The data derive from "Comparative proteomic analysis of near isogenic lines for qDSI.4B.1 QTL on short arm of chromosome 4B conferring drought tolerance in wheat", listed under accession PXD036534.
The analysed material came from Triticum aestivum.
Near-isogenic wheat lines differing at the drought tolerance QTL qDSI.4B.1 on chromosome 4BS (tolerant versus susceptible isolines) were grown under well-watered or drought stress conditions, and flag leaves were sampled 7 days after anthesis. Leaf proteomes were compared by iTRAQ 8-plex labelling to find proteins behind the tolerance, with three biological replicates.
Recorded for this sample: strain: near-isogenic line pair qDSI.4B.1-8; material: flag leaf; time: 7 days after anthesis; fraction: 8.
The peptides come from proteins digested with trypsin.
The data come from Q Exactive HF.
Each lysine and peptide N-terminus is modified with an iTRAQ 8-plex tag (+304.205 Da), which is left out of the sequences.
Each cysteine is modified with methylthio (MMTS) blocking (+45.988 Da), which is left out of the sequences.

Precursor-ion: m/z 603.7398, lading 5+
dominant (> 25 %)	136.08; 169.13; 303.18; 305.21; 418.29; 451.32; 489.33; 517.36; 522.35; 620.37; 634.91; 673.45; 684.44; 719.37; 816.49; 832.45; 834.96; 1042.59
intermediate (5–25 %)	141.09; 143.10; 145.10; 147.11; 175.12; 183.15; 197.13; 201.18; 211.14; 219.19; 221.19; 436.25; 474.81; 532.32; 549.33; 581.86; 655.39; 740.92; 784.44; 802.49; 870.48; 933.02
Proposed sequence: IVLDGYNAPVTSGNFVDLVERK
Posterior probability: 99%
Modified residues: only the fixed ones; Chemical formula: C122[13C]14H220N34[15N]2O40; Error: -2.4 ppm; Matched intensity: 42%; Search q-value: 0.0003; Precursor neutral mass: 3013.663 Da; Stretches of unproven order: L3-G5, Y6-A8, P9-V10, G13-N14, L18-R21
Annotated peaks:
imm(Y)	136.08
tag ion	305.21
b1	418.29
y1	451.32
y5²⁺	474.81
b2	517.36
y6²⁺	532.32
y7²⁺	581.86
y8²⁺	655.39
y10²⁺	740.92
y11²⁺	784.44
b5	802.49
y12²⁺	834.96
y14²⁺	933.02